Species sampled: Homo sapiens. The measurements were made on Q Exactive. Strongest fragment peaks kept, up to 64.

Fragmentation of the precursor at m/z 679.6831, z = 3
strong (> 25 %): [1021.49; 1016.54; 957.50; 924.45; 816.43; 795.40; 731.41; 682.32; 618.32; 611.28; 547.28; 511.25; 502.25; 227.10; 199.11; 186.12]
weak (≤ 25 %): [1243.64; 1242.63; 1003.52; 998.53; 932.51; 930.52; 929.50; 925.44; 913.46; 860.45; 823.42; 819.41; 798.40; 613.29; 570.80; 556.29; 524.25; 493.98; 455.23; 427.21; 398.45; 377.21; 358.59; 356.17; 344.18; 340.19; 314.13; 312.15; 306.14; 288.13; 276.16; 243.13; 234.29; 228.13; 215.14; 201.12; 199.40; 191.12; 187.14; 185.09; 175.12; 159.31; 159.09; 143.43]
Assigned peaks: y1 +R 175.12; y2 +T 276.16; y3 +T 377.21; y4 +M[Oxidation] 524.25; y5 +S 611.28; y5++ 306.14; y6 +A 682.32; y7 +L 795.40; y8 +E 924.45; y9 +P 1021.49; y9++ 511.25; b2 +GK 186.12; b7 816.43; b8 +L 929.50; b9 +S 1016.54; b11 +PE 1242.63; y5-CH4SO 547.28; y6-CH4SO 618.32; y7-CH4SO 731.41; y8-CH4SO 860.45; y9-CH4SO 957.50; b4-H2O 455.23; b5-H2O 556.29; b7-H2O 798.40; b9-H2O 998.53; SP internal 185.09; TL-CO internal 187.14; PE-CO internal 199.11; LS internal 201.12; TL internal 215.14; PE internal 227.10; LE internal 243.13; TW internal 288.13; SPE internal 314.13; PEL internal 340.19; TLE internal 344.18; ELSP internal 427.21; imm. W 159.09; b8 isotope 930.52; b11 isotope 1243.64
Peptide call: GKTWTLELSPELASM[Oxidation]TTR
Estimated confidence: 99%
Modifications: oxidation on M15
Monoisotopic mass: 2036.0248 Da
Precursor mass error: +1.3 ppm
Intensity explained: 83%
Bond coverage: 12 of 17
From protein: Nuclear pore complex protein Nup205 (NUP205, Q92621)
Location: 155-172
Protein's organism: Homo sapiens
Precursor neutral mass: 2036.027 Da
Stretches of unproven order: G1-K2, T3-E7